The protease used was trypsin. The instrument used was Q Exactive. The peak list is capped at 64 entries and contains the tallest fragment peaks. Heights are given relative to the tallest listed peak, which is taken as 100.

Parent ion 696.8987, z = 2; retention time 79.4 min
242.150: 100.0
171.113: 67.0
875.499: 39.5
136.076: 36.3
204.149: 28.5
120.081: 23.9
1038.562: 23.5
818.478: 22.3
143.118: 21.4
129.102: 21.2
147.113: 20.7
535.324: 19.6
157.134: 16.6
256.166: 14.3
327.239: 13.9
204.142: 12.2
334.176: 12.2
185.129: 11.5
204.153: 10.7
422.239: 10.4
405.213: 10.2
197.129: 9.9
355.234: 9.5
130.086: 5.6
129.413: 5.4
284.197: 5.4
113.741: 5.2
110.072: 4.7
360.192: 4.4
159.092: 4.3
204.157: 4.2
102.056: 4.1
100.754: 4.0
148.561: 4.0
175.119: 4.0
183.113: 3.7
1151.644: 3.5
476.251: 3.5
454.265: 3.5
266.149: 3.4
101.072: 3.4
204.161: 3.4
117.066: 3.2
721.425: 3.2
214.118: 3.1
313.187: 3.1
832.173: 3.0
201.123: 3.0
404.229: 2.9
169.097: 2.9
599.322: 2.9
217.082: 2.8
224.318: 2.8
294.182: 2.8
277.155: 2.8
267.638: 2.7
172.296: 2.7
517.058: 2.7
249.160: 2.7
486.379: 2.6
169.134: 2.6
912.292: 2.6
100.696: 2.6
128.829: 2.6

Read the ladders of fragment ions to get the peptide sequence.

A neutral mass of 1391.783 Da follows from the precursor at m/z 696.8987 with charge 2+.

y series, reading in from the C-terminus, initial value water plus a proton (19.018):
y1 147.113: +128.095 = K
y2 294.182: +147.069 = F
y3 422.239: +128.057 = Q
y4 535.324: +113.085 = L/I
y6 721.425: +186.101 = a gap that may be S + V (this step gives no order)
y7 818.478: +97.053 = P
y8 875.499: +57.021 = G
y9 1038.562: +163.063 = Y
y10 1151.644: +113.082 = L/I
Delta mass, final y ion to intact peptide (MH+): 241.15 = a gap that may be L/I + Q (this step gives no order)

The b ions, taken from the N-terminus, build up from a proton (1.007):
b2 171.113: +170.106 = a gap that may be A + V, or G + L/I (this step gives no order)
b3 242.150: +71.037 = A
b4 355.234: +113.084 = L/I

These singly charged ions give only part of the sequence: [gap 170.106]ALYGP[gap 186.101]LQFK. L stands for leucine or isoleucine, which have the same mass.

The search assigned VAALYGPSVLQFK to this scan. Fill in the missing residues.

170.106 Da is VA, whose residues add up to 170.106.
186.101 Da is SV, whose residues add up to 186.100.
Total: 1391.781 Da calculated, 1391.783 Da from the precursor.

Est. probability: 0.99
Marked peaks: 101.072: imm Q; 120.081: imm F; 129.102: y1-18; 130.086: y1-17; 136.076: imm Y; 143.118: a2; 147.113: y1; 157.134: int AL-28; 171.113: b2; 185.129: int AL; 242.150: b3; 256.166: int AAL; 277.155: y2-17; 294.182: y2; 327.239: a4; 334.176: int LYG; 355.234: b4; 404.229: y3-18; 405.213: y3-17; 422.239: y3; 535.324: y4; 721.425: y6; 818.478: y7; 875.499: y8; 1038.562: y9; 1151.644: y10